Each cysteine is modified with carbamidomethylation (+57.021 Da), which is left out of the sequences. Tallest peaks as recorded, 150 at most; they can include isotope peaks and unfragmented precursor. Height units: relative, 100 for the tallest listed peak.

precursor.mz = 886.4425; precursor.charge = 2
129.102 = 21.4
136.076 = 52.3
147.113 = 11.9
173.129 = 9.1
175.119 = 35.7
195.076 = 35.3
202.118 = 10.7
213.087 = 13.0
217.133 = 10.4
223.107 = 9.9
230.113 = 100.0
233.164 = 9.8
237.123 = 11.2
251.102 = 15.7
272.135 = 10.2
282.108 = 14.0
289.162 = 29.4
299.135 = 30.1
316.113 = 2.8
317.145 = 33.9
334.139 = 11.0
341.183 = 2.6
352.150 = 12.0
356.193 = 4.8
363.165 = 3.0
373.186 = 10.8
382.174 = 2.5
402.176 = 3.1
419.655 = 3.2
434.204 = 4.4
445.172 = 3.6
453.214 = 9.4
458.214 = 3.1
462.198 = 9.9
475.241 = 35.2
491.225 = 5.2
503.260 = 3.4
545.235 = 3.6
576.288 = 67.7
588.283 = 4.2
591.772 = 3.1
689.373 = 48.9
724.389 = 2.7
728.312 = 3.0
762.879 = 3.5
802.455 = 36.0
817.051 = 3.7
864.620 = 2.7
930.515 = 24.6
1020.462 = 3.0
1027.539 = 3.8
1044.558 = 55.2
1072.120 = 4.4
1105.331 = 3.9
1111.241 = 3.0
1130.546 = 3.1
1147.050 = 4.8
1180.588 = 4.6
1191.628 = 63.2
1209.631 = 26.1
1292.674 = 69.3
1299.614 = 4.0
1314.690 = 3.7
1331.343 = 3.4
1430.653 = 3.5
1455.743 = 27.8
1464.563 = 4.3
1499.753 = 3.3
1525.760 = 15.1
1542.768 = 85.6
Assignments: y1 +R at 175.119; y2 +N at 289.162; y3 +W at 475.241; y4 +T at 576.288; y5 +L at 689.373; y6 +L at 802.455; y7 +Q at 930.515; y8 +N at 1044.558; y9 +F at 1191.628; y10 +T at 1292.674; y11 +Y at 1455.743; y12 +S at 1542.768; b2 +TQ at 230.113; b3 +S at 317.145; y2-NH3 at 272.135; y3-NH3 at 458.214; y8-NH3 at 1027.539; y12-H2O²⁺ at 762.879; b2-NH3 at 213.087; b3-H2O at 299.135; b4-H2O at 462.198; a2 at 202.118; internal-SY-CO at 223.107; internal-SY at 251.102; internal-SYT-H2O at 334.139; internal-SYT at 352.150; internal-NQL at 356.193; internal-TFN at 363.165; internal-TWN at 402.176; internal-TFNQ at 491.225; internal-FNQL at 503.260; imm(Y) at 136.076
ID: TQSYTFNQLLTWNR [confident, 99%]
Modifications: none | Elemental formula: C80H118N22O24 | Calculated monoisotopic mass: 1770.8689 Da

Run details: Enzyme used for proteolysis: trypsin. Analysis was carried out on Q Exactive HF.